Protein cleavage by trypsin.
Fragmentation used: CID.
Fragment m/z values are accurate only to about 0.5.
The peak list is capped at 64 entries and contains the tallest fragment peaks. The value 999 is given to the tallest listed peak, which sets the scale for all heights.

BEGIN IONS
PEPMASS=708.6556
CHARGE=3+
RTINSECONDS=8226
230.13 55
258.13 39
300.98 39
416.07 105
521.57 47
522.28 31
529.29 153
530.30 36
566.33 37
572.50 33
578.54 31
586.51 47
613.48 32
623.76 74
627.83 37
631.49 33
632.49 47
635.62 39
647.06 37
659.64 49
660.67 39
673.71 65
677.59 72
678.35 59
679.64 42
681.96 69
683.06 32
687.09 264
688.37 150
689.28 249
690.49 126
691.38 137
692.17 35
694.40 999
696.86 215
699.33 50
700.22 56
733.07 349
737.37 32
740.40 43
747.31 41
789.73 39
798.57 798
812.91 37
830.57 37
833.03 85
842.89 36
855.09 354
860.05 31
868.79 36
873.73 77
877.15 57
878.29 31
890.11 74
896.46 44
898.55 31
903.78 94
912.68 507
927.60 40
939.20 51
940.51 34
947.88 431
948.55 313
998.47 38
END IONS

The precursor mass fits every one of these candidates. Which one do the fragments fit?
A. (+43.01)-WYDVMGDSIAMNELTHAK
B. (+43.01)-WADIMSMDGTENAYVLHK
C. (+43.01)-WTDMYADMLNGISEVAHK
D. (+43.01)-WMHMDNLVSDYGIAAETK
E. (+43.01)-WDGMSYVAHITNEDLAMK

Answer B: (+43.01)-WADIMSMDGTENAYVLHK.

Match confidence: very likely
Ions assigned: y10 2+ 566.33, y11 2+ 623.76, y12 2+ 689.28, y13 2+ 733.07, y14 2+ 798.57, y15 2+ 855.09, y16 2+ 912.68, y17 2+ 947.88, b1 230.13, b2 300.98, b3 416.07, b4 529.29, b6 747.31, y16-H2O 2+ or y16-NH3 2+ 903.78, b4 isotope 530.30